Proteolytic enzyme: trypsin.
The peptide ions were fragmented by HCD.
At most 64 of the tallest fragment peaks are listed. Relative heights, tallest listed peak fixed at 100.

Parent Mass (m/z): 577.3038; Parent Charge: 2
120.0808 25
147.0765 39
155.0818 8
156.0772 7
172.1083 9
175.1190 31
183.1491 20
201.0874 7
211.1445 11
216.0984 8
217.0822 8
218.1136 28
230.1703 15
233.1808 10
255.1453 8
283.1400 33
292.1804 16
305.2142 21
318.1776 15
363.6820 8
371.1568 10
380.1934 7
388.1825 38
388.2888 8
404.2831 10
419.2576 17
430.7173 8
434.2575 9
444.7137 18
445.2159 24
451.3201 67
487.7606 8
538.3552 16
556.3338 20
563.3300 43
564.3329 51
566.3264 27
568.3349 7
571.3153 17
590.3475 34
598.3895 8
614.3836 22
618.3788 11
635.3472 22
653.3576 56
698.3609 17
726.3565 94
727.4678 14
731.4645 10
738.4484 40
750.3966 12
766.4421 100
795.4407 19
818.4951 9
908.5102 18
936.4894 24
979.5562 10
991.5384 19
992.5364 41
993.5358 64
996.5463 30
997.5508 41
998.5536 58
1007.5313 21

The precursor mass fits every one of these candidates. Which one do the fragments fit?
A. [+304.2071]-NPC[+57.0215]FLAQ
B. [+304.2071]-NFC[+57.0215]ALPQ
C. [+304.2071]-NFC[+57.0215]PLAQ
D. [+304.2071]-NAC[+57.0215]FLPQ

[+304.2071]-NFC[+57.0215]PLAQ, listed as C.

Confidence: 95%
Fragment matches:
Imm-F: 120.0808
y_1: 147.0765
y_2-NH3: 201.0874
y_2: 218.1136
cleaved tag: 305.2142
b_1: 419.2576
b_2: 566.3264
a_3: 698.3609
b_3: 726.3565
b_5: 936.4894
b_6: 1007.5313